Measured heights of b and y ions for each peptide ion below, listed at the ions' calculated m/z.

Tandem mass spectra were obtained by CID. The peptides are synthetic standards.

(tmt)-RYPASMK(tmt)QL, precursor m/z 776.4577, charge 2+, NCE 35
<peaks>
- 386.271 ... 24.1 (b1)
- 502.294 ... 2.3 (y7++)
- 549.335 ... 11.5 (b2)
- 583.826 ... 2.3 (y8++)
- 617.418 ... 11.5 (y3)
- 646.387 ... 4.6 (b3)
- 646.881 ... 40.2 (b7++)
- 710.910 ... 100.0 (b8++)
- 717.424 ... 9.2 (b4)
- 748.459 ... 9.2 (y4)
- 804.457 ... 2.3 (b5)
- 835.491 ... 10.3 (y5)
- 906.528 ... 3.4 (y6)
- 935.497 ... 4.6 (b6)
- 1003.581 ... 50.6 (y7)
- 1166.644 ... 44.8 (y8)
</peaks>

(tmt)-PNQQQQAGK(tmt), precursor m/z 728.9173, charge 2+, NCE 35
<peaks>
- 327.223 ... 2.0 (b1)
- 376.276 ... 31.0 (y1)
- 433.297 ... 53.0 (y2)
- 441.266 ... 31.0 (b2)
- 444.759 ... 5.0 (y6++)
- 504.334 ... 58.0 (y3)
- 508.788 ... 6.0 (y7++)
- 569.324 ... 98.0 (b3)
- 632.393 ... 63.0 (y4)
- 697.383 ... 100.0 (b4)
- 760.451 ... 53.0 (y5)
- 825.442 ... 53.0 (b5)
- 888.510 ... 41.0 (y6)
- 953.500 ... 52.0 (b6)
- 1016.569 ... 21.0 (y7)
- 1024.537 ... 50.0 (b7)
- 1081.559 ... 32.0 (b8)
- 1130.612 ... 12.0 (y8)
</peaks>

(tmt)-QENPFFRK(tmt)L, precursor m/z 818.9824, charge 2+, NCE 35
<peaks>
- 358.229 ... 36.0 (b1)
- 470.303 ... 2.0 (y5++)
- 487.271 ... 66.0 (b2)
- 489.360 ... 31.0 (y2)
- 518.829 ... 18.0 (y6++)
- 574.806 ... 22.0 (b7++)
- 575.850 ... 100.0 (y7++)
- 601.314 ... 68.0 (b3)
- 640.372 ... 10.0 (y8++)
- 645.461 ... 17.0 (y3)
- 698.367 ... 7.0 (b4)
- 753.435 ... 86.0 (b8++)
- 792.529 ... 13.0 (y4)
- 845.435 ... 12.0 (b5)
- 939.598 ... 6.0 (y5)
- 992.504 ... 15.0 (b6)
- 1036.651 ... 81.0 (y6)
- 1148.605 ... 21.0 (b7)
- 1150.693 ... 78.0 (y7)
- 1279.736 ... 30.0 (y8)
</peaks>

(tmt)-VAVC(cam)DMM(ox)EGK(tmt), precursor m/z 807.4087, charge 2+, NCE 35
<peaks>
- 329.239 ... 13.0 (b1)
- 376.276 ... 6.0 (y1)
- 400.276 ... 16.0 (b2)
- 433.297 ... 21.0 (y2)
- 499.344 ... 17.0 (b3)
- 562.340 ... 7.0 (y3)
- 659.375 ... 6.0 (b4)
- 709.375 ... 4.0 (y4)
- 774.402 ... 100.0 (b5)
- 840.416 ... 28.0 (y5)
- 905.442 ... 8.0 (b6)
- 955.443 ... 7.0 (y6)
- 1052.478 ... 5.0 (b7)
- 1115.473 ... 16.0 (y7)
- 1181.520 ... 12.0 (b8)
- 1214.542 ... 8.0 (y8)
- 1238.542 ... 5.0 (b9)
- 1285.579 ... 19.0 (y9)
</peaks>

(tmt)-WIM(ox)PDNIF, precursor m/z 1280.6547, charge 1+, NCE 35
<peaks>
- 416.250 ... 14.0 (b1)
- 529.334 ... 35.0 (b2)
- 605.293 ... 8.0 (y5)
- 676.369 ... 49.0 (b3)
- 752.328 ... 5.0 (y6)
- 865.412 ... 3.0 (y7)
- 888.449 ... 67.0 (b5)
- 1002.492 ... 23.0 (b6)
- 1115.576 ... 100.0 (b7)
</peaks>

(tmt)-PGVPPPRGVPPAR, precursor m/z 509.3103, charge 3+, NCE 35
<peaks>
- 175.119 ... 32.0 (y1)
- 220.634 ... 2.0 (y4++)
- 298.679 ... 3.0 (y6++)
- 327.223 ... 9.0 (b1)
- 343.209 ... 3.0 (y3)
- 376.730 ... 13.0 (y7++)
- 384.244 ... 18.0 (b2)
- 425.256 ... 5.0 (y8++)
- 440.262 ... 24.0 (y4)
- 465.790 ... 44.0 (b7++)
- 473.783 ... 14.0 (y9++)
- 483.313 ... 100.0 (b3)
- 494.301 ... 61.0 (b8++)
- 522.309 ... 44.0 (y10++)
- 539.330 ... 15.0 (y5)
- 543.835 ... 41.0 (b9++)
- 571.843 ... 12.0 (y11++)
- 580.366 ... 6.0 (b4)
- 592.361 ... 10.0 (b10++)
- 596.352 ... 65.0 (y6)
- 600.354 ... 15.0 (y12++)
- 640.887 ... 17.0 (b11++)
- 676.406 ... 72.0 (b12++)
- 677.418 ... 68.0 (b5)
- 752.453 ... 2.0 (y7)
- 774.471 ... 1.0 (b6)
- 930.572 ... 4.0 (b7)
- 1043.611 ... 3.0 (y10)
- 1086.662 ... 1.0 (b9)
</peaks>

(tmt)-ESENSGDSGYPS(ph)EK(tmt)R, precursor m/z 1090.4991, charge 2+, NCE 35
<peaks>
- 359.213 ... 4.0 (b1)
- 446.245 ... 2.0 (b2)
- 532.377 ... 17.0 (y2)
- 575.287 ... 6.0 (b3)
- 661.419 ... 7.0 (y3)
- 674.311 ... 1.0 (y9++)
- 689.330 ... 5.0 (b4)
- 702.822 ... 1.0 (y10++)
- 776.362 ... 3.0 (b5)
- 828.418 ... 8.0 (y4)
- 833.384 ... 4.0 (b6)
- 867.880 ... 2.0 (y13++)
- 911.396 ... 2.0 (y14++)
- 925.471 ... 13.0 (y5)
- 948.411 ... 100.0 (b7)
- 1003.443 ... 2.0 (b14++)
- 1035.443 ... 4.0 (b8)
- 1092.464 ... 2.0 (b9)
- 1145.555 ... 2.0 (y7)
- 1232.587 ... 32.0 (y8)
- 1255.528 ... 31.0 (b10)
- 1352.580 ... 1.0 (b11)
- 1404.636 ... 1.0 (y10)
- 1491.668 ... 2.0 (y11)
- 1605.711 ... 2.0 (y12)
- 1648.621 ... 2.0 (b13)
- 1821.785 ... 1.0 (y14)
</peaks>

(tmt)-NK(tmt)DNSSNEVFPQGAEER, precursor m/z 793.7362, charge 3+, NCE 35
<peaks>
- 304.162 ... 13.0 (y2)
- 344.213 ... 2.0 (b1)
- 351.239 ... 3.0 (b2++)
- 393.691 ... 11.0 (y7++)
- 408.753 ... 56.0 (b3++)
- 433.204 ... 3.0 (y3)
- 465.774 ... 10.0 (b4++)
- 467.225 ... 5.0 (y8++)
- 504.241 ... 2.0 (y4)
- 509.290 ... 10.0 (b5++)
- 552.806 ... 10.0 (b6++)
- 561.263 ... 18.0 (y5)
- 609.828 ... 21.0 (b7++)
- 674.349 ... 100.0 (b8++)
- 689.321 ... 5.0 (y6)
- 701.471 ... 8.0 (b2)
- 723.883 ... 92.0 (b9++)
- 725.334 ... 2.0 (y13++)
- 782.355 ... 11.0 (y14++)
- 786.374 ... 48.0 (y7)
- 797.417 ... 6.0 (b10++)
- 816.498 ... 6.0 (b3)
- 845.944 ... 3.0 (b11++)
- 909.973 ... 7.0 (b12++)
- 930.541 ... 2.0 (b4)
- 933.442 ... 49.0 (y8)
- 938.484 ... 4.0 (b13++)
- 974.002 ... 5.0 (b14++)
- 1017.573 ... 1.0 (b5)
- 1018.498 ... 6.0 (y16++)
- 1032.511 ... 20.0 (y9)
- 1038.524 ... 19.0 (b15++)
- 1103.045 ... 14.0 (b16++)
- 1104.605 ... 10.0 (b6)
- 1161.553 ... 9.0 (y10)
- 1218.648 ... 1.0 (b7)
- 1275.596 ... 4.0 (y11)
- 1347.690 ... 3.0 (b8)
- 1362.628 ... 3.0 (y12)
- 1446.759 ... 7.0 (b9)
- 1449.661 ... 2.0 (y13)
- 1563.703 ... 13.0 (y14)
- 1593.827 ... 10.0 (b10)
</peaks>

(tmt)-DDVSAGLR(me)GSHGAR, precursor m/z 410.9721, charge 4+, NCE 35
<peaks>
- 152.092 ... 2.0 (y3++)
- 175.119 ... 2.0 (y1)
- 220.622 ... 3.0 (y4++)
- 246.156 ... 1.0 (y2)
- 292.649 ... 1.0 (y6++)
- 303.178 ... 16.0 (y3)
- 308.842 ... 8.0 (y9+++)
- 332.521 ... 41.0 (y10+++)
- 345.197 ... 3.0 (b1)
- 361.532 ... 87.0 (y11+++)
- 377.707 ... 4.0 (y7++)
- 394.555 ... 20.0 (y12+++)
- 432.897 ... 1.0 (y13+++)
- 434.249 ... 12.0 (y8++)
- 440.236 ... 6.0 (y4)
- 446.904 ... 10.0 (b11+++)
- 460.224 ... 60.0 (b2)
- 462.760 ... 100.0 (y9++)
- 465.911 ... 13.0 (b12+++)
- 489.590 ... 6.0 (b13+++)
- 498.278 ... 78.0 (y10++)
- 529.296 ... 2.0 (b8++)
- 541.794 ... 87.0 (y11++)
- 559.292 ... 50.0 (b3)
- 584.290 ... 1.0 (y6)
- 601.322 ... 8.0 (b10++)
- 646.325 ... 14.0 (b4)
- 648.842 ... 1.0 (y13++)
</peaks>

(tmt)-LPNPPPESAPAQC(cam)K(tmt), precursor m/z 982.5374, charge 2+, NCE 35
<peaks>
- 343.254 ... 13.0 (b1)
- 376.276 ... 3.0 (y1)
- 536.306 ... 3.0 (y2)
- 554.350 ... 20.0 (b3)
- 608.813 ... 5.0 (y9++)
- 651.403 ... 4.0 (b4)
- 657.340 ... 20.0 (y10++)
- 664.365 ... 2.0 (y3)
- 705.866 ... 100.0 (y11++)
- 735.402 ... 1.0 (y4)
- 762.888 ... 1.0 (y12++)
- 811.414 ... 14.0 (y13++)
- 832.455 ... 30.0 (y5)
- 903.492 ... 8.0 (y6)
- 990.524 ... 6.0 (y7)
- 1061.583 ... 2.0 (b8)
- 1119.567 ... 1.0 (y8)
- 1132.620 ... 6.0 (b9)
- 1216.619 ... 11.0 (y9)
- 1313.672 ... 14.0 (y10)
- 1410.725 ... 38.0 (y11)
- 1428.768 ... 1.0 (b12)
- 1524.768 ... 1.0 (y12)
- 1621.821 ... 22.0 (y13)
</peaks>

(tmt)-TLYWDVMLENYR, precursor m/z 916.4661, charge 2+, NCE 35
<peaks>
- 331.218 ... 19.7 (b1)
- 338.182 ... 2.6 (y2)
- 444.302 ... 35.5 (b2)
- 452.225 ... 21.1 (y3)
- 581.268 ... 7.9 (y4)
- 607.365 ... 48.7 (b3)
- 694.352 ... 13.2 (y5)
- 751.361 ... 7.9 (y11++)
- 793.445 ... 19.7 (b4)
- 825.392 ... 26.3 (y6)
- 908.472 ... 48.7 (b5)
- 924.461 ... 100.0 (y7)
- 1007.540 ... 40.8 (b6)
- 1039.488 ... 44.7 (y8)
- 1138.580 ... 34.2 (b7)
- 1225.567 ... 59.2 (y9)
- 1251.665 ... 17.1 (b8)
- 1380.707 ... 23.7 (b9)
- 1388.630 ... 47.4 (y10)
- 1494.750 ... 7.9 (b10)
- 1501.714 ... 29.0 (y11)
- 1657.813 ... 7.9 (b11)
</peaks>

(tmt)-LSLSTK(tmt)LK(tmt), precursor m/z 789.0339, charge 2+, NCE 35
<peaks>
- 343.254 ... 12.0 (b1)
- 376.276 ... 13.0 (y1)
- 430.286 ... 12.0 (b2)
- 474.336 ... 1.0 (y4++)
- 489.360 ... 11.0 (y2)
- 517.852 ... 3.0 (y5++)
- 543.370 ... 100.0 (b3)
- 544.858 ... 11.0 (b6++)
- 574.394 ... 5.0 (y6++)
- 601.400 ... 8.0 (b7++)
- 617.910 ... 14.0 (y7++)
- 630.402 ... 9.0 (b4)
- 731.450 ... 4.0 (b5)
- 846.618 ... 10.0 (y3)
- 947.665 ... 10.0 (y4)
- 1034.697 ... 26.0 (y5)
- 1088.708 ... 10.0 (b6)
- 1147.781 ... 9.0 (y6)
- 1201.792 ... 13.0 (b7)
- 1234.813 ... 28.0 (y7)
</peaks>

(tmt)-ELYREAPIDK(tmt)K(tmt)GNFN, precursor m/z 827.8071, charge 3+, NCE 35
<peaks>
- 359.213 ... 4.0 (b1)
- 396.234 ... 1.0 (b4++)
- 460.756 ... 4.0 (b5++)
- 472.297 ... 3.0 (b2)
- 496.274 ... 3.0 (b6++)
- 544.801 ... 3.0 (b7++)
- 583.358 ... 14.0 (y6++)
- 601.343 ... 4.0 (b8++)
- 635.360 ... 3.0 (b3)
- 640.872 ... 3.0 (y7++)
- 658.856 ... 100.0 (b9++)
- 697.414 ... 4.0 (y8++)
- 745.940 ... 7.0 (y9++)
- 781.459 ... 4.0 (y10++)
- 791.461 ... 9.0 (b4)
- 808.451 ... 9.0 (y5)
- 837.485 ... 3.0 (b10++)
- 845.980 ... 1.0 (y11++)
- 920.504 ... 5.0 (b5)
- 924.031 ... 1.0 (y12++)
- 991.541 ... 6.0 (b6)
- 1005.562 ... 2.0 (y13++)
- 1044.625 ... 1.0 (b12++)
- 1062.104 ... 2.0 (y14++)
- 1088.594 ... 1.0 (b7)
- 1101.646 ... 1.0 (b13++)
- 1165.709 ... 20.0 (y6)
- 1201.678 ... 1.0 (b8)
- 1280.736 ... 1.0 (y7)
- 1316.705 ... 23.0 (b9)
</peaks>